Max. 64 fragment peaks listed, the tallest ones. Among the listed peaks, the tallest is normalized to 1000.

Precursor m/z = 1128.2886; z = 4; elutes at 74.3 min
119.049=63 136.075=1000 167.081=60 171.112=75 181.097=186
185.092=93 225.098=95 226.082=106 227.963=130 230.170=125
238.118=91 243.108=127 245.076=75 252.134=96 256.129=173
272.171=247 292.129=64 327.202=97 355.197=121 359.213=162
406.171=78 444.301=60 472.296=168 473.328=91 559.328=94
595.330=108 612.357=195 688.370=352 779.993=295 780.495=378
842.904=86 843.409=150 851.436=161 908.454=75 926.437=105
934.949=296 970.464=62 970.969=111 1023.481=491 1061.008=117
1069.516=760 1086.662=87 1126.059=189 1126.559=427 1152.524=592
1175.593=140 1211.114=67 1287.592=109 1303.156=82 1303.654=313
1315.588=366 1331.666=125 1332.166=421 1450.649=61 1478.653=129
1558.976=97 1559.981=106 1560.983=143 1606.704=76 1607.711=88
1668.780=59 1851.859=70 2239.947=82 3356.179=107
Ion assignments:
272.171: y2
612.357: y5
842.904: y14^2
934.949: y16^2
970.464: y17^2
1069.516: y19^2
1126.059: y20^2
1175.593: y21^2
1211.114: y22^2
1303.156: y24^2
1331.666: y25^2
359.213: b1
472.296: b2
559.328: b3
688.370: b4
851.436: b5
908.454: b6
1023.481: b7
1152.524: b8
1315.588: b9
1478.653: b10
1606.704: b11
595.330: y5-NH3
1851.859: y16-NH3
926.437: y16-NH3^2
1061.008: y19-NH3^2
444.301: a2
1287.592: a9
1450.649: a10
167.081: int. PS-H2O
171.112: int. AV
185.092: int. PS
238.118: int. PSA-H2O
243.108: int. QN
245.076: int. DE
256.129: int. PSA
292.129: int. YQ
355.197: int. PSAV
406.171: int. YQN
136.075: imm(Y)
230.170: tag ion
843.409: y14^2 iso1
970.969: y17^2 iso1
1126.559: y20^2 iso1
1607.711: b11 iso1
Best hit: [+229.1629]-EISEYGDEYYQNQGPSAVLPTAPSPYQSYFASEPSRPR, probability 0.99
PTMs: a TMT 6/10/11-plex tag on the N-terminus | Formula: C199[13C]4H294N49[15N]O67 | Calculated mass: 4509.1240 Da | Backbone bonds with an ion: 22 of 37 | Protein match: RH22958p (kune, Q8SY89) | Position in protein: 207-244 | Neutral mass: 4509.125 Da

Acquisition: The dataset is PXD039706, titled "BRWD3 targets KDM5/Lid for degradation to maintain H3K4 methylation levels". Sample: Drosophila melanogaster. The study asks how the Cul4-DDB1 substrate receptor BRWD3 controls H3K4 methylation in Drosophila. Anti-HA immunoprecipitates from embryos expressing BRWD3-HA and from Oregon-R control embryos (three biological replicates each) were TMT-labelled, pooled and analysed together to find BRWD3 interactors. Sample conditions: material: embryos; time: 18-24 h after egg laying; extract: anti-HA immunoprecipitation; mixed conditions: BRWD3-HA IP and Oregon-R control IP, 3 replicates each. Proteolysis was carried out with trypsin. The peptide ions were fragmented by HCD; the mass spectrometer was Orbitrap Fusion.